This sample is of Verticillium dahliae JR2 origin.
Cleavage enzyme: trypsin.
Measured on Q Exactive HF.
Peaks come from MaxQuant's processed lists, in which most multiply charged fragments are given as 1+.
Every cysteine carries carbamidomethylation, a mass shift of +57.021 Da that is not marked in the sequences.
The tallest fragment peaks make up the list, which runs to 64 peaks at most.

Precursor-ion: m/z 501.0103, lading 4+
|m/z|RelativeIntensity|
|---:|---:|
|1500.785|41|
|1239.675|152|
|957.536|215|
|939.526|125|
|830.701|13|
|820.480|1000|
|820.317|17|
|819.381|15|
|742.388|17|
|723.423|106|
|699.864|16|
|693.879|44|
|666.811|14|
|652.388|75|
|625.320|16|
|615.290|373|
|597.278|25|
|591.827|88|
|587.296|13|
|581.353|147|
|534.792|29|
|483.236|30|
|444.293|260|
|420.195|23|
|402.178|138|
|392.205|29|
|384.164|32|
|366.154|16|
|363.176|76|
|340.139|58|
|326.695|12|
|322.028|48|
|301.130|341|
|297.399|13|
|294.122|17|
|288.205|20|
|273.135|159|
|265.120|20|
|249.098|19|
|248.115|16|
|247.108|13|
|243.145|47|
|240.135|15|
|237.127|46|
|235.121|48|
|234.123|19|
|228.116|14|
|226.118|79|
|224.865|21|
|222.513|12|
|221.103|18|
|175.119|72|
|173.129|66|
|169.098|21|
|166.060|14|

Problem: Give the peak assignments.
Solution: 175.119 y(1), 288.205 y(2), 444.293 y(4), 581.353 y(5), 652.388 y(6), 326.695 y(6)(2+), 723.423 y(7), 820.480 y(8), 957.536 y(9), 591.827 y(11)(2+), 1239.675 y(12), 693.879 y(13)(2+), 1500.785 y(14), 301.130 b(2), 402.178 b(3), 615.290 b(5), 819.381 b(7), 534.792 y(10)-17(2+), 742.388 y(14)-17(2+), 384.164 b(3)-18, 483.236 b(4)-18, 597.278 b(5)-18, 666.811 b(12)-17(2+), 273.135 a(2), 587.296 a(5), 169.098 int. PA, 226.118 int. PQ, 235.121 int. HP, 240.135 int. PAA, 247.108 int. YT-18, 265.120 int. YT, 363.176 int. PQH

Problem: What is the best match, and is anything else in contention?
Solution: HYTVNFGPQHPAAHGVLR 0.99

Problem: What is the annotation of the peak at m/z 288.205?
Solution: The annotation at m/z 288.205 is y(2), which stands for the last 2 residues (LR), charge 1+.

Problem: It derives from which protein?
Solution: NADH-quinone oxidoreductase subunit D domain-containing protein (BJF96_g2120, A0A2J8F3R4), residues 88 to 105.

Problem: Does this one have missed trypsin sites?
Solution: The peptide contains none.